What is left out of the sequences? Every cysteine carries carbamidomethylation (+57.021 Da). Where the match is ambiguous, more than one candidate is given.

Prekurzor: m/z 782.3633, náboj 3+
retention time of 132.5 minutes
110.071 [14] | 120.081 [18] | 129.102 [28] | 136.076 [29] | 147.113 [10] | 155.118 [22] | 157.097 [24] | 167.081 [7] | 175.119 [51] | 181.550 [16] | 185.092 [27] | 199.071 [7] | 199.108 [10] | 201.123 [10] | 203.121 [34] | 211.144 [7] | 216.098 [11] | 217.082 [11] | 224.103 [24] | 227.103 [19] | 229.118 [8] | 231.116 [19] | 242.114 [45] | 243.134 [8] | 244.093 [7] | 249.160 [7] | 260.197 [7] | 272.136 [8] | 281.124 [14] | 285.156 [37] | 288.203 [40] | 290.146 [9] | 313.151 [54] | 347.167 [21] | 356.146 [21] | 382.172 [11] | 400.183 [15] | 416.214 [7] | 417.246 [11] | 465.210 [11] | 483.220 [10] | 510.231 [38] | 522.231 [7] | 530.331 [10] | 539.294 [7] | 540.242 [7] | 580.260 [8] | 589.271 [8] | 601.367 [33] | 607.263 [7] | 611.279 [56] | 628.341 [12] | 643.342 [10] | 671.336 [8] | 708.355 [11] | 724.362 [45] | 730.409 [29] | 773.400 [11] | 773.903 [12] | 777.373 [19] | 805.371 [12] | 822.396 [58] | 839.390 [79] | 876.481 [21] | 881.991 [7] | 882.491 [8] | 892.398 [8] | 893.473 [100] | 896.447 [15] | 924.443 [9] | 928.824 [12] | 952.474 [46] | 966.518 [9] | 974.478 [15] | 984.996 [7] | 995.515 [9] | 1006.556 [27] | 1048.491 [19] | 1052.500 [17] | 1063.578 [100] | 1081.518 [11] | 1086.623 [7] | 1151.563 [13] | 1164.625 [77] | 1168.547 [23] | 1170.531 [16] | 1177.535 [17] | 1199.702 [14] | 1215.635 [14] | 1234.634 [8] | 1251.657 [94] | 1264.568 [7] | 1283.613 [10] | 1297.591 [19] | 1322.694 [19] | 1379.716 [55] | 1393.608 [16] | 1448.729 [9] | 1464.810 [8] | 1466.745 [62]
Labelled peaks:
175.119: y1 +R
290.146: y2 +N[Deamidated]
347.167: y3 +G
510.231: y4 +Y
611.279: y5 +T
724.362: y6 +L
839.390: y7 +D
952.474: y8 +L
1081.518: y9 +E
1168.547: y10 +S
1297.591: y11 +E
708.355: b6
822.396: b7 +N
1048.491: b9 +PE
1177.535: b10 +E
589.271: b10 2+
1264.568: b11 +S
1393.608: b12 +E
272.136: y2-H2O
805.371: b7-NH3
580.260: b10-H2O 2+
356.146: internal PEE
120.081: immonium F
136.076: immonium Y
Possible sequences:
* KPGMFFNPEESELDLTYGN[Deamidated]R (98%)
Matched intensity: 29%
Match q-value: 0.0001
Protein: Glucose-6-phosphate 1-dehydrogenase (G6PD, P11413)
Position in protein: 408-427
Protein's organism: Homo sapiens
Neutral mass: 2344.068 Da

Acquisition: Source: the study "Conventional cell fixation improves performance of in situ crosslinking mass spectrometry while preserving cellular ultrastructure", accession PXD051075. Species listed for the study: Escherichia coli and Homo sapiens. Recorded for this sample: strain: A549; material: cells; treatment: no fixation; dose: 1 mM labeling reagent; time: 30 min labeling; medium: Ham's F-12K with 10% FBS. The proteins were cleaved with trypsin. Data were collected with HCD fragmentation on Orbitrap Eclipse.